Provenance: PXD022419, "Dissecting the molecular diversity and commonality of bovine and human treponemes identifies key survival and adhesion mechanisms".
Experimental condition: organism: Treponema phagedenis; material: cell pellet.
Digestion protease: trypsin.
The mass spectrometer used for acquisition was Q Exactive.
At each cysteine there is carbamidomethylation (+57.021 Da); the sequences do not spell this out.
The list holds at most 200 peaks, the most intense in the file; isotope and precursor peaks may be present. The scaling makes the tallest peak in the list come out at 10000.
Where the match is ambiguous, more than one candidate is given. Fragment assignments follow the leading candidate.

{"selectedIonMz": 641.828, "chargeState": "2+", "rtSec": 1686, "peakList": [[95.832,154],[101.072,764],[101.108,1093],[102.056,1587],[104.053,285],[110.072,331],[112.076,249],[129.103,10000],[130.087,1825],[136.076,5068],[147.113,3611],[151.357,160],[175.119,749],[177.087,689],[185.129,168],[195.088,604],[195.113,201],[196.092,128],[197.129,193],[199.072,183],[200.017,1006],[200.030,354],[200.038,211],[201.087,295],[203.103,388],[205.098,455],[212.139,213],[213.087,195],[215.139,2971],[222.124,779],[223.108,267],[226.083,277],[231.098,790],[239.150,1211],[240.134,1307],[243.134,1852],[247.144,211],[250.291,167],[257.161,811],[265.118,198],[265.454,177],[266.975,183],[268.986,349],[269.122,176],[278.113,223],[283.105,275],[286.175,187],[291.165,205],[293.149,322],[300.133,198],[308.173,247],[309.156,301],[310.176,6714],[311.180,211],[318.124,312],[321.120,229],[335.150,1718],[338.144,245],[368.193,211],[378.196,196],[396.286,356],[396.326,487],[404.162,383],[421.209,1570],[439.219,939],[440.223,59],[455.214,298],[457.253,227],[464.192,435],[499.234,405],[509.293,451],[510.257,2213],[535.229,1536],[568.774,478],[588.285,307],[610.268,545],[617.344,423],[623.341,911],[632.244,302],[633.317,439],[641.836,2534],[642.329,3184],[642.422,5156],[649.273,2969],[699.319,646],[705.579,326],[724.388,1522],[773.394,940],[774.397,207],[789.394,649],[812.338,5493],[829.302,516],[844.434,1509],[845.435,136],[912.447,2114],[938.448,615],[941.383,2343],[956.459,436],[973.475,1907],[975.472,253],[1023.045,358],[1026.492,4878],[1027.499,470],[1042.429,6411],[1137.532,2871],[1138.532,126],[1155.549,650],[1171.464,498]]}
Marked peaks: [(147.113, "y1 +K"), (310.176, "y2 +Y"), (439.219, "y3 +E"), (510.257, "y4 +A"), (623.341, "y5 +L"), (724.388, "y6 +T"), (912.447, "y8 +GM"), (1026.492, "y9 +N"), (257.161, "b2 +KQ"), (773.394, "b7"), (844.434, "b8 +A"), (973.475, "b9 +E"), (568.774, "b10^2 +Y"), (129.103, "y1-H2O"), (130.087, "y1-NH3"), (293.149, "y2-NH3"), (421.209, "y3-H2O"), (1137.532, "y10-NH3"), (239.150, "b2-H2O"), (240.134, "b2-NH3"), (378.196, "b7-H2O^2"), (956.459, "b9-NH3"), (101.108, "a1"), (633.317, "precursor-NH3^2"), (185.129, "internal-LA"), (197.129, "internal-TL-H2O"), (201.087, "internal-AE"), (215.139, "internal-TL"), (286.175, "internal-TLA"), (300.133, "internal-QNG"), (404.162, "internal-NGMT"), (101.072, "imm Q"), (102.056, "imm E"), (104.053, "imm M"), (136.076, "imm Y"), (311.180, "y2 13C"), (440.223, "y3 13C"), (774.397, "b7 13C"), (845.435, "b8 13C"), (1027.499, "y9 13C"), (1138.532, "y10-NH3 13C")]
Ranking: {"KQNGMTLAEYK": "near certain"}
Calculated mass: 1281.6387 Da
Explained intensity: 54%
Bonds covered: 8 of 10
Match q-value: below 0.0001
Observed mass: 1281.641 Da
Apparently also in the isolation window: LETEYNAECR/2 at m/z 642.78, with y1 175.119, b2 243.134, y2 335.150, y3 464.192, y4 535.229, y5 649.273, y6 812.338, y7 941.383, y8 1042.429, y9 1171.464